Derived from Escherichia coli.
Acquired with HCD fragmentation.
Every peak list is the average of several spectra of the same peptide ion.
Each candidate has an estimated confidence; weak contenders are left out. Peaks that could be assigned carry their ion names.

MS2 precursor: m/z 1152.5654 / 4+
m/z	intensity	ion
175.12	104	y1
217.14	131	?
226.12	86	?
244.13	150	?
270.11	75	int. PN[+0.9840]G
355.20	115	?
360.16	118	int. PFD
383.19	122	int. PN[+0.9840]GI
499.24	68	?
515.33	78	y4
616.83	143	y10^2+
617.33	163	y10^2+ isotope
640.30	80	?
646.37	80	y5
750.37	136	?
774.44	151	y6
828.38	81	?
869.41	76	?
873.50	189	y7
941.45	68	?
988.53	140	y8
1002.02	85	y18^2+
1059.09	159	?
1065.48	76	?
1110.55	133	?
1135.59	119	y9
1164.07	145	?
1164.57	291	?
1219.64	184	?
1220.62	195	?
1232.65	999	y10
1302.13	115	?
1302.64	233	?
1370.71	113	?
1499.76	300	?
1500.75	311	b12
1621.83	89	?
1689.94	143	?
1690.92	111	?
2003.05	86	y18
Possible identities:
  FADRN[+0.9840]QHQIFLEPEGLTSN[+0.9840]EIYPN[+0.9840]GISTSLPFDVQMQIVR (confidence 0.90)
Modifications: deamidation on N5, deamidation on N19 and deamidation on N24
Theoretical neutral mass: 4606.2326 Da
Cleavages seen: 10 of 39
Protein match: tRNA uridine 5-carboxymethylaminomethyl modification enzyme MnmG (mnmG, P0A6U3)
Residues: 287-326
Taxon: Escherichia coli